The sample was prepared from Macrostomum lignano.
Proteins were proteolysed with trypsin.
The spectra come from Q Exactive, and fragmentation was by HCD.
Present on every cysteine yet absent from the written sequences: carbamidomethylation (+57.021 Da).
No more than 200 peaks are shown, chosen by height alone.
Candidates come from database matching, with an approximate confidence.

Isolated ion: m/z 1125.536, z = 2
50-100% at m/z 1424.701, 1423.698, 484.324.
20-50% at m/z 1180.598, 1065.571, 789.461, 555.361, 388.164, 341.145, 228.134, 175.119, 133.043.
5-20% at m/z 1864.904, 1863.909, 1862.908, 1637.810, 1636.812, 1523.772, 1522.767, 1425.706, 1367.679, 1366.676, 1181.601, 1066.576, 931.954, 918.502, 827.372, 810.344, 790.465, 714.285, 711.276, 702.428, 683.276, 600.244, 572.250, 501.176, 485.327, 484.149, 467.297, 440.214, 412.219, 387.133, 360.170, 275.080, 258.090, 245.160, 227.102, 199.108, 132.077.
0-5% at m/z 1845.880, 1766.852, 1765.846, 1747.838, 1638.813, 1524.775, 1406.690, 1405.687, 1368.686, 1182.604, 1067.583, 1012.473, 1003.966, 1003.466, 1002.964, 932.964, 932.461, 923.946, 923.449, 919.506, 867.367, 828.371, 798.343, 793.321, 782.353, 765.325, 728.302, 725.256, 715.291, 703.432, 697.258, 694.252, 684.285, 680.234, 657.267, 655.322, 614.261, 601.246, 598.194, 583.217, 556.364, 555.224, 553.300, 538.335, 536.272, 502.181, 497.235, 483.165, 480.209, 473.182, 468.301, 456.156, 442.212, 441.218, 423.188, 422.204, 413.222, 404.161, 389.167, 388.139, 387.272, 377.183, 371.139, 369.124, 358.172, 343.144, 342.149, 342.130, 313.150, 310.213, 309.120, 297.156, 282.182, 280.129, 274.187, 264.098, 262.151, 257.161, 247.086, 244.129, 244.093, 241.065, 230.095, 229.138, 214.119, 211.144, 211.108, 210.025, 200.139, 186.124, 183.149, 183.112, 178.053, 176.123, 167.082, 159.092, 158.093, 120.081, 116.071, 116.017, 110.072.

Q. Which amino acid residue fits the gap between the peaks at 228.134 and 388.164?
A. With a residue mass of 160.031, cysteine (C) with carbamidomethylation matches the gap of 160.030.

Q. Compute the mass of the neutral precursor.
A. The m/z less the proton mass (1.00728), all multiplied by 2, is 2249.057 Da.

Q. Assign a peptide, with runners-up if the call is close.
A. INCPENVGWDFESFAPLVR 0.99

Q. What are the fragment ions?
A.
m/z 1423.698: y12
m/z 1424.701: y12 iso1
m/z 484.324: y4
m/z 341.145: int. PEN
m/z 228.134: b2
m/z 1180.598: y10
m/z 133.043: C(cam) immonium
m/z 388.164: b3
m/z 1065.571: y9
m/z 175.119: y1
m/z 555.361: y5
m/z 789.461: y7
m/z 440.214: int. PENV
m/z 1862.908: y16
m/z 1863.909: y16 iso1
m/z 1366.676: y11
m/z 1181.601: y10 iso1
m/z 1425.706: y12 iso2
m/z 1522.767: y13
m/z 387.133: int. CPE
m/z 501.176: int. NCPE
m/z 1066.576: y9 iso1
m/z 275.080: int. NC
m/z 1523.772: y13 iso1
m/z 227.102: int. PE
m/z 918.502: y8
m/z 1636.812: y14
m/z 1367.679: y11 iso1
m/z 711.276: b6-NH3
m/z 827.372: b7
m/z 702.428: y6
m/z 485.327: y4 iso1
m/z 467.297: y4-NH3
m/z 790.465: y7 iso1
m/z 258.090: int. CP
m/z 360.170: a3
m/z 1637.810: y14 iso1
m/z 1864.904: y16 iso2
m/z 810.344: b7-NH3
m/z 199.108: int. PE-CO
m/z 931.954: y16++
m/z 556.364: y5 iso1
m/z 274.187: y2
m/z 211.108: b2-NH3
m/z 342.149: int. PEN iso1
m/z 919.506: y8 iso1
m/z 389.167: b3 iso1
m/z 214.119: int. NV
m/z 614.261: b5
m/z 441.218: int. PENV iso1
m/z 1405.687: y12-H2O
m/z 371.139: b3-NH3
m/z 728.302: b6
m/z 828.371: b7 iso1
m/z 497.235: int. PENVG
m/z 200.139: a2
m/z 1182.604: y10 iso2
m/z 502.181: int. NCPE iso1
m/z 186.124: int. NV-CO
m/z 1067.583: y9 iso2
m/z 387.272: y3
m/z 1524.775: y13 iso2
m/z 1003.966: y17-H2O++ iso2
m/z 247.086: int. NC-CO
m/z 1638.813: y14 iso2
m/z 1765.846: y15
m/z 158.093: y1-NH3
m/z 1368.686: y11 iso2
m/z 932.461: y16++ iso1
m/z 538.335: y5-NH3
m/z 1766.852: y15 iso1
m/z 923.449: y16-NH3++
m/z 932.964: y16++ iso2
m/z 867.367: b8-NH3
m/z 229.138: b2 iso1
m/z 159.092: W immonium
m/z 211.144: int. PL
m/z 1845.880: y16-NH3
m/z 923.946: y16-NH3++ iso1
m/z 1003.466: y17-H2O++ iso1
m/z 703.432: y6 iso1
m/z 369.124: int. CPE-H2O
m/z 468.301: y4-NH3 iso1
m/z 120.081: F immonium
m/z 1002.964: y17-H2O++
m/z 1406.690: y12-H2O iso1
m/z 388.139: int. CPE iso1
m/z 257.161: y2-NH3
m/z 244.093: int. EN
m/z 1747.838: y15-H2O
m/z 230.095: int. CP-CO
m/z 310.213: int. PLV
m/z 282.182: int. APL
m/z 183.149: int. PL-CO
m/z 176.123: y1 iso1

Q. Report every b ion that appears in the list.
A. b2, b3, b5, b6 and b7.